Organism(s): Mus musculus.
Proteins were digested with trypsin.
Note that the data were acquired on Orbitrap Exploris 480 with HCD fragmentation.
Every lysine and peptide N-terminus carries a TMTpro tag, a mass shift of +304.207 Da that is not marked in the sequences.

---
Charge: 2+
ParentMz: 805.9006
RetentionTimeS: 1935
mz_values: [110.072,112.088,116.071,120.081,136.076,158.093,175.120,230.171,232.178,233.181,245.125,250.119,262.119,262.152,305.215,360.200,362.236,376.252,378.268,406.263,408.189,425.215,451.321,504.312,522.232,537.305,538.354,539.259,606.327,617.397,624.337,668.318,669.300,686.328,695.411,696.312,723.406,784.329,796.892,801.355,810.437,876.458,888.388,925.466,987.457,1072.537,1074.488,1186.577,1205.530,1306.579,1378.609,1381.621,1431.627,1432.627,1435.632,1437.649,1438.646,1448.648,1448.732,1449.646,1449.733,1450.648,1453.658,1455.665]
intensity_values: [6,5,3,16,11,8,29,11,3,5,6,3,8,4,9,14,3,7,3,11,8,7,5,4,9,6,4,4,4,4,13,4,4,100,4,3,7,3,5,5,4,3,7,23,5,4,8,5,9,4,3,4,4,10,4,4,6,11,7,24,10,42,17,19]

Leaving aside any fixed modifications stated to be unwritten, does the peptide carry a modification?
Modifications to report: none.

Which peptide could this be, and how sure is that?
1. TMSVSDFNYSR, probability 99%

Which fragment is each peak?
686.33 (y_5), 175.12 (y_1), 925.47 (b_6), 120.08 (imm. F), 624.34 (b_3), 406.26 (b_1), 136.08 (imm. Y), 1205.53 (y_10), 305.22 (cleaved tag), 522.23 (y_4-NH3), 1074.49 (y_9), 262.12 (int(FN)), 158.09 (y_1-NH3), 408.19 (y_3-NH3), 888.39 (y_7), 425.22 (y_3), 723.41 (b_4), 245.13 (y_2-NH3), 537.31 (b_2), 112.09 (imm. R-NH3), 801.36 (y_6), 1186.58 (b_8), 796.89 (p-H2O²⁺), 987.46 (y_8), 262.15 (y_2), 669.30 (y_5-NH3), 539.26 (y_4), 810.44 (b_5), 695.41 (a_4), 668.32 (y_5-H2O), 1072.54 (b_7), 606.33 (b_3-H2O), 784.33 (y_6-NH3), 378.27 (a_1)

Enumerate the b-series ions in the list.
b1, b2, b3, b4, b5, b6, b7 and b8.